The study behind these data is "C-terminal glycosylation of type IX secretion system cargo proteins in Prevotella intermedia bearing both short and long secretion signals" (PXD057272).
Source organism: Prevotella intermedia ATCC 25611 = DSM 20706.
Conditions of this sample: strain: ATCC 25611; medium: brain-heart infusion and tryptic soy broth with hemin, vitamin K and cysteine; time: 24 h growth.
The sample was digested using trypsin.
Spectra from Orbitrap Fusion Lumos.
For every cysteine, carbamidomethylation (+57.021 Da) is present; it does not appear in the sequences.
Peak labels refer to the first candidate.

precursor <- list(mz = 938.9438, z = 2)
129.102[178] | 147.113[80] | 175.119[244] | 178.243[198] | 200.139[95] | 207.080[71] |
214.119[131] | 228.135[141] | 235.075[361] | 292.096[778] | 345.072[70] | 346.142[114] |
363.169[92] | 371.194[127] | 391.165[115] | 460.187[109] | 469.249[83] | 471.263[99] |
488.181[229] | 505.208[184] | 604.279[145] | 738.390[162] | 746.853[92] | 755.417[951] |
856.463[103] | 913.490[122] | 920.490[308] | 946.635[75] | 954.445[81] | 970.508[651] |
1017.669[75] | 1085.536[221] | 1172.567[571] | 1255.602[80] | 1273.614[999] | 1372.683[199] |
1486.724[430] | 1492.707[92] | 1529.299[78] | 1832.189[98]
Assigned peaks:
175.119: y1
207.080: a2
214.119: internal VN
228.135: internal AGV
235.075: b2
292.096: b3
363.169: a4
391.165: b4
488.181: b5-NH3
505.208: b5
604.279: b6
738.390: y8-NH3
755.417: y8
856.463: y9
913.490: y10
970.508: y11
1085.536: y12
1172.567: y13
1255.602: y14-H2O
1273.614: y14
1372.683: y15
1486.724: y16
Ranking:
1) M[Dioxidation]AGVNVTSDGGTPGGGAQIR (90%)
Mods: dioxidation on M1
Theoretical neutral mass: 1875.8745 Da
Matched intensity: 77%
Backbone bonds with an ion: 12 of 19
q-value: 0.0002
Observed mass: 1875.873 Da